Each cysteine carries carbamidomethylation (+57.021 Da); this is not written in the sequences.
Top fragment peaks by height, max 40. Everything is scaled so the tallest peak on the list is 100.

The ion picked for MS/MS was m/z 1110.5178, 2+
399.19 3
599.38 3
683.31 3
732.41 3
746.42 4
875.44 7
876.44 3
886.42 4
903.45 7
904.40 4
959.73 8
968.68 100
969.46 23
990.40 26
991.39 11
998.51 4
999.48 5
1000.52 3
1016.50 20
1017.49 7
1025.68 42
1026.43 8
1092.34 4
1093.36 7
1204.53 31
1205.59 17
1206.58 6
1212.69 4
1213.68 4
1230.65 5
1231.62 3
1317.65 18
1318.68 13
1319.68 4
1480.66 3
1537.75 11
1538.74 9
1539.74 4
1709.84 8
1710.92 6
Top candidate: AVNPEGDGYITIDEFYSAMK
Probability correct: 0.90
Mods: none | Molecular formula: C99H146N22O34S | Monoisotopic mass: 2219.0093 Da | Mass error: +5.3 ppm | Measured neutral mass: 2219.021 Da
Fragment annotation: 599.38 = y5; 683.31 = b7; 746.42 = y6; 886.42 = b9-NH3; 903.45 = b9; 904.40 = b9 iso1; 959.73 = y17-H2O 2+; 968.68 = y17 2+; 990.40 = y8; 991.39 = y8 iso1; 998.51 = b10-H2O; 999.48 = b10-NH3; 1000.52 = b10-NH3 iso1; 1016.50 = b10; 1017.49 = b10 iso1; 1025.68 = y18 2+; 1204.53 = y10; 1205.59 = y10 iso1; 1212.69 = b12-H2O; 1230.65 = b12; 1231.62 = b12 iso1; 1317.65 = y11; 1318.68 = y11 iso1; 1480.66 = y12; 1537.75 = y13; 1538.74 = y13 iso1; 1709.84 = y15; 1710.92 = y15 iso1

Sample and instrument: The sample originates from Magallana gigas. Sample conditions: material: gill mitochondria; extract: phosphoprotein-enriched mitochondrial proteins. The sample was digested using trypsin. The fragment scans are low resolution (about ±0.5 m/z).